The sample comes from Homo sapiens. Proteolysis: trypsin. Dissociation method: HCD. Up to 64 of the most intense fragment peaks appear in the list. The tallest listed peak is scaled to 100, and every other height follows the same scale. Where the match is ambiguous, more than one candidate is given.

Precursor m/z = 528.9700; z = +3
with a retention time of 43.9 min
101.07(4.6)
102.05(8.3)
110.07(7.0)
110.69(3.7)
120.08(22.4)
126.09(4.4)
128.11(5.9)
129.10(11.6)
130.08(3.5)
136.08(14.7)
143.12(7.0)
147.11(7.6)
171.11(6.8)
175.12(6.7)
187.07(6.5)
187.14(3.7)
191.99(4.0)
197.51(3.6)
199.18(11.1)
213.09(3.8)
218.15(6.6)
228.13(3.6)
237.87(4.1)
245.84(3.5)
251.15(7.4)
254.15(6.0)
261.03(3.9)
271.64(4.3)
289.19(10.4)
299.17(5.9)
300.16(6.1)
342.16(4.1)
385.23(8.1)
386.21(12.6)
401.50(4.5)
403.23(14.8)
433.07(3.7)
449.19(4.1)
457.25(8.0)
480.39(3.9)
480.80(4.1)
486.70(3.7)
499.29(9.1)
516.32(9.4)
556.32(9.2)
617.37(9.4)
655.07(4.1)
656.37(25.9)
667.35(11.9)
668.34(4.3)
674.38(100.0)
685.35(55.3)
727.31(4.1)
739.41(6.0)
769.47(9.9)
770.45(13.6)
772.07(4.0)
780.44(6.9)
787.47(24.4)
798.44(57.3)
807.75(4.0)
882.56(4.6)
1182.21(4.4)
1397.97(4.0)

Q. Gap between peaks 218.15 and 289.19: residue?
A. Difference 71.04, in line with alanine (A) (residue mass 71.04).

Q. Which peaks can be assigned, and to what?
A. 101.07: immonium Q | 102.05: immonium E | 129.10: y1-18 | 130.08: y1-17 | 143.12: a1 | 147.11: y1 | 171.11: b1 | 187.07: int(GE) | 218.15: y2 | 228.13: int(LN) | 289.19: y3 | 299.17: b2 | 300.16: int(LGE) | 385.23: y8-18^2 | 386.21: b3 | 403.23: y4 | 499.29: b4 | 516.32: y5 | 556.32: b5 | 617.37: y6 | 656.37: y7-18 | 667.35: b6-18 | 674.38: y7 | 685.35: b6 | 770.45: y8-17 | 780.44: b7-18 | 787.47: y8 | 798.44: b7

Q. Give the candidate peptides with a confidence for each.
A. [+42.0106]-KQSLGELIGTLNAAK
Est. probability: 99%

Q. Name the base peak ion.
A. The signal at m/z 674.38 is annotated y7: the last 7 residues (GTLNAAK), charge 1+.

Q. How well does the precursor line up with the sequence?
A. By calculation the m/z is 528.9700, which means an error of -0.1 ppm.

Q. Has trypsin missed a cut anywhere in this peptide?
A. Missed cleavage count: 1; located after K1.

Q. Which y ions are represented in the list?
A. y1, y2, y3, y4, y5, y6, y7 and y8.